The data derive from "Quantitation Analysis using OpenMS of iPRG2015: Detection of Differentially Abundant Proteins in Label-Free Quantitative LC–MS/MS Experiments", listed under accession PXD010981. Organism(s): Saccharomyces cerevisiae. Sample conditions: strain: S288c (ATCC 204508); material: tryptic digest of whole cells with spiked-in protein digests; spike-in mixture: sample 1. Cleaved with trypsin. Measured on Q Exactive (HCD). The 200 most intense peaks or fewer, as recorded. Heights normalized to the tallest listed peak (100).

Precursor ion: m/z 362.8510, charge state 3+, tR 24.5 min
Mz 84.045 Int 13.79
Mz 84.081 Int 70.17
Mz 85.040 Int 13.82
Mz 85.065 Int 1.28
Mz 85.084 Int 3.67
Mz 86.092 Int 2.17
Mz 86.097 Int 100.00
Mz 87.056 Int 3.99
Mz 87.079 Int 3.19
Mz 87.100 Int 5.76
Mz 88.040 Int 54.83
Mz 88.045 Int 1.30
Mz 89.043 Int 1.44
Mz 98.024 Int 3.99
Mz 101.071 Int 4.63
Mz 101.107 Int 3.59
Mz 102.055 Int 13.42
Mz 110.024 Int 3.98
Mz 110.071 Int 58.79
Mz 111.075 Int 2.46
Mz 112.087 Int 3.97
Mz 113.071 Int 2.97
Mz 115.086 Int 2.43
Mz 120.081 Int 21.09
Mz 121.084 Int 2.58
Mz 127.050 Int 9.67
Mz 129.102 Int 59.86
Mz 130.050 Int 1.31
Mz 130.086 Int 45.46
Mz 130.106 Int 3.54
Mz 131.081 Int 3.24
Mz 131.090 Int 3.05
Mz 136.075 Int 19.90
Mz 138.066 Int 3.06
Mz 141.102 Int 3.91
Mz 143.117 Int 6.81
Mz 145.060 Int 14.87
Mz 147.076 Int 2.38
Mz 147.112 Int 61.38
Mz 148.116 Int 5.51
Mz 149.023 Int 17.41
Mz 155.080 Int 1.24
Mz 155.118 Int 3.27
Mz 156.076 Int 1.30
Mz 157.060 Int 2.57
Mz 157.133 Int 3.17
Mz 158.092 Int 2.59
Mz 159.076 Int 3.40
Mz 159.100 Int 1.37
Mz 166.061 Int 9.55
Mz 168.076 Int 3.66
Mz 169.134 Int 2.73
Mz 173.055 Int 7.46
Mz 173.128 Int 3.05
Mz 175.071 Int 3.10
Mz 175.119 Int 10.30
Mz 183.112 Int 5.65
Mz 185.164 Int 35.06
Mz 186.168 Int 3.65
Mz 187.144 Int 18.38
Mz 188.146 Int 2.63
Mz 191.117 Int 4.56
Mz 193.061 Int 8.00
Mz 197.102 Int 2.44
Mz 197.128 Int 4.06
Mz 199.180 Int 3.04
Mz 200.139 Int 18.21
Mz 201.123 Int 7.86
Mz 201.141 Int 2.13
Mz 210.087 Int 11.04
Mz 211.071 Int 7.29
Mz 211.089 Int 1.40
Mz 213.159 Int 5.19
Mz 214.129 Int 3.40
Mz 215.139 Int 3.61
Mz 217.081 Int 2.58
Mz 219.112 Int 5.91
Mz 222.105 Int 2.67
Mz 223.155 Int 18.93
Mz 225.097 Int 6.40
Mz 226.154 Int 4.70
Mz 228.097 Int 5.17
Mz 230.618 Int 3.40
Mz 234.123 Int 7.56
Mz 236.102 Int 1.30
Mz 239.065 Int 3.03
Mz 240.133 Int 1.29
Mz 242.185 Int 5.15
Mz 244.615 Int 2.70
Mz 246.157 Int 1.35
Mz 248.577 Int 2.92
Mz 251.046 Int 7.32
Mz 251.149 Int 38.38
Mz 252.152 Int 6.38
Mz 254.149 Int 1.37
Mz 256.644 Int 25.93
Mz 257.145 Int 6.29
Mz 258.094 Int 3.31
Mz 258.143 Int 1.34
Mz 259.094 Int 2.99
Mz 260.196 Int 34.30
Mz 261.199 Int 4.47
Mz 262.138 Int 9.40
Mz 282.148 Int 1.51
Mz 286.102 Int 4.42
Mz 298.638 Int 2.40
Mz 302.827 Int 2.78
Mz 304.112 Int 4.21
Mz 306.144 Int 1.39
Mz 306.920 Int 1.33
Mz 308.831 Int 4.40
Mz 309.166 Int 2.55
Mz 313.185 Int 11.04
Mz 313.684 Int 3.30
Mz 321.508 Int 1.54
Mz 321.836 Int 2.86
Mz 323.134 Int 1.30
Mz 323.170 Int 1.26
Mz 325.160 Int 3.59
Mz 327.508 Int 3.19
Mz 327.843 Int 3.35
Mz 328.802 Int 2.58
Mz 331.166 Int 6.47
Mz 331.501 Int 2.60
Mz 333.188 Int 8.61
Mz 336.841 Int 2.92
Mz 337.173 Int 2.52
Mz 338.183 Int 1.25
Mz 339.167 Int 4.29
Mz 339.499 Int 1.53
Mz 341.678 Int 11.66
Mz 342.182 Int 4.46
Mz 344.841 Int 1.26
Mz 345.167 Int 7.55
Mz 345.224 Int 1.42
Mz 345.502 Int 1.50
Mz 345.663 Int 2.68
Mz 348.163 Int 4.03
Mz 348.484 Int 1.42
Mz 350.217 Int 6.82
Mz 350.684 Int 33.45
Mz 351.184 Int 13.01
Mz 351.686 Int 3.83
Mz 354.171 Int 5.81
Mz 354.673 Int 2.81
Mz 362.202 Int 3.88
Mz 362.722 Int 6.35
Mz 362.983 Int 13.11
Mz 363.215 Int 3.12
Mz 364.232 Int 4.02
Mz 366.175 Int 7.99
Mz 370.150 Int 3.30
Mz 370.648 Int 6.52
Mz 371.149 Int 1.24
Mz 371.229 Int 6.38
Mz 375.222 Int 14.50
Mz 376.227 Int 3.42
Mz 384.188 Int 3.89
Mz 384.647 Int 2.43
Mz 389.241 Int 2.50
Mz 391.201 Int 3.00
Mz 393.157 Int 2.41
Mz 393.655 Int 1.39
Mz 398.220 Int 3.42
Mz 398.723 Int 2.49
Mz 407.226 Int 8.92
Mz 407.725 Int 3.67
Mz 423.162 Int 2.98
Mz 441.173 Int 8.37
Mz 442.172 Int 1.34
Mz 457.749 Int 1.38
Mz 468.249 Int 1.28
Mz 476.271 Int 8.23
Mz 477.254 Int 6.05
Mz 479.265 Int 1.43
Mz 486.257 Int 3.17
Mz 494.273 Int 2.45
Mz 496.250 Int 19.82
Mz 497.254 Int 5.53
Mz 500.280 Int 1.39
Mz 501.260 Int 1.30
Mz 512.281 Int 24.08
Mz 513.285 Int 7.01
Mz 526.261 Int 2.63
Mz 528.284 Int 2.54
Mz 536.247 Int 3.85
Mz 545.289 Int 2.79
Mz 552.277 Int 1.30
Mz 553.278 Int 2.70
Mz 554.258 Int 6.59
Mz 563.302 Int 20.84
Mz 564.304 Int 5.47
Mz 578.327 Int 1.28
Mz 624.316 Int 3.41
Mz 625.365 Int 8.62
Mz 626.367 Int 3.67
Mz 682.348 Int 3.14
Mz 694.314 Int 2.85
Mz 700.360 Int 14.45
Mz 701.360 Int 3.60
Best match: DGTIHSSELK
Confidence in the match: firm
Modifications: none; Monoisotopic mass: 1085.5353 Da; Precursor error: -3.8 ppm; Residues the ladder does not order: none
Marked peaks:
84.045  immonium E-H2O
84.081  immonium K-NH3
85.084  immonium K-NH3+i
86.097  immonium L/I
87.100  immonium L/I+i
88.040  a1
89.043  a1+i
101.107  immonium K
102.055  immonium E
110.071  immonium H
111.075  immonium H+i
129.102  y1-H2O
130.086  y1-NH3
130.106  y1-H2O+i
131.090  y1-NH3+i
145.060  a2
147.112  y1
148.116  y1+i
173.055  b2
242.185  y2-H2O
260.196  y2
261.199  y2+i
286.102  internal SSE-H2O
304.112  internal SSE
306.144  b6²⁺
338.183  internal IHS
341.678  y6-H2O²⁺
342.182  y6-H2O²⁺+i
350.684  y6²⁺
351.184  y6²⁺+i
351.686  y6²⁺+2i
371.229  y3-H2O
389.241  y3
398.220  y7-H2O²⁺
398.723  y7-H2O²⁺+i
407.226  y7²⁺
407.725  y7²⁺+i
441.173  internal HSSE
457.749  y8²⁺
476.271  y4
477.254  y9-H2O²⁺
486.257  y9²⁺
545.289  y5-H2O
563.302  y5
564.304  y5+i
682.348  y6-H2O
700.360  y6
701.360  y6+i